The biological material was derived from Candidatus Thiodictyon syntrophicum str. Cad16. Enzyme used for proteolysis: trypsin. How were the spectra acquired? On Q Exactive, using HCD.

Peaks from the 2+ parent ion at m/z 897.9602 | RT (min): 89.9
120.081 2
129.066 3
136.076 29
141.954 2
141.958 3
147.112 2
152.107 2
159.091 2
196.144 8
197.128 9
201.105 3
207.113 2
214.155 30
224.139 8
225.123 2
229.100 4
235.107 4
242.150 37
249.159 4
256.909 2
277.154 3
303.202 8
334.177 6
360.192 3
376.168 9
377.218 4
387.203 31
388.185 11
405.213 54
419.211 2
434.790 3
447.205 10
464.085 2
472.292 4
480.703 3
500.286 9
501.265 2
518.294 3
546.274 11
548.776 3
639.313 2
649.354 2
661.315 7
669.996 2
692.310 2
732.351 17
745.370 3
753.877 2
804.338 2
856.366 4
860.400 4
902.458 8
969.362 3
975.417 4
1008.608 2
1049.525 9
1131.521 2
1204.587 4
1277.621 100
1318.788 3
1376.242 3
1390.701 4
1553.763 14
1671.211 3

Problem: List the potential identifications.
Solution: QIYIPMFAVAQDDGVK (high, 99%)

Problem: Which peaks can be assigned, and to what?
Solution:
- y12, 1277.621
- b3, 405.213
- b2, 242.150
- b3-H2O, 387.203
- a2, 214.155
- immonium Y, 136.076
- y7, 732.351
- y14, 1553.763
- b3-NH3, 388.185
- internal PMFAV, 546.274
- internal PMFA, 447.205
- y10, 1049.525
- internal PMF, 376.168
- b4-H2O, 500.286
- y3, 303.202
- b2-H2O, 224.139
- y9, 902.458
- y6, 661.315
- internal IY-CO, 249.159
- a3, 377.218
- y13, 1390.701
- internal PM, 229.100
- internal IY, 277.154
- internal PM-CO, 201.105
- b4, 518.294
- y12 2+, 639.313
- b4-NH3, 501.265
- immonium F, 120.081
- b2-NH3, 225.123
- y1, 147.112

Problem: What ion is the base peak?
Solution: m/z 1277.621 corresponds to y12, i.e. the last 12 residues (PMFAVAQDDGVK), charge 1+.